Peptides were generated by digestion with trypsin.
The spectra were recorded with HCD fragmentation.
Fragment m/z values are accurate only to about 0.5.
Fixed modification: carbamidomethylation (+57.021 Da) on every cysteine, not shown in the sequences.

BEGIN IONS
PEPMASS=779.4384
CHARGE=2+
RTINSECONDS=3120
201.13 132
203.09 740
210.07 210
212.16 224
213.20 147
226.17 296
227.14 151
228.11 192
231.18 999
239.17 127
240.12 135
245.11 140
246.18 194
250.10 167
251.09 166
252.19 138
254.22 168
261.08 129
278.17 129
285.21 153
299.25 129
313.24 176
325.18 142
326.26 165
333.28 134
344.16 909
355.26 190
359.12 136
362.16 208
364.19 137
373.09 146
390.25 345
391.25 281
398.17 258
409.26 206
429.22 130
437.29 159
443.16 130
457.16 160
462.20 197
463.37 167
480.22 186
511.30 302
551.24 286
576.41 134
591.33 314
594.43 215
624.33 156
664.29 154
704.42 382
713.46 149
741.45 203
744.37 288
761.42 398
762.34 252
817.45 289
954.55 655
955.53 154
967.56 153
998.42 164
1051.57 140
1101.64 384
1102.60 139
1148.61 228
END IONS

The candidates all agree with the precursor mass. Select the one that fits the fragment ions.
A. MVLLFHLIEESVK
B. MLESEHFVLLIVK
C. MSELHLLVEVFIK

Option A.

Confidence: near certain
Peak annotations: a2 = 203.09, y2-H2O = 228.11, b2 = 231.18, y2 = 246.18, b3-H2O = 326.26, y3 = 333.28, b3 = 344.16, y7(2+) = 409.26, a4 = 429.22, b4 = 457.16, y4 = 462.20, a5 = 576.41, y5 = 591.33, y6 = 704.42, b6 = 741.45, y7 = 817.45, y8 = 954.55, y8 M+1 = 955.53, b8 = 967.56, y9 = 1101.64, y9 M+1 = 1102.60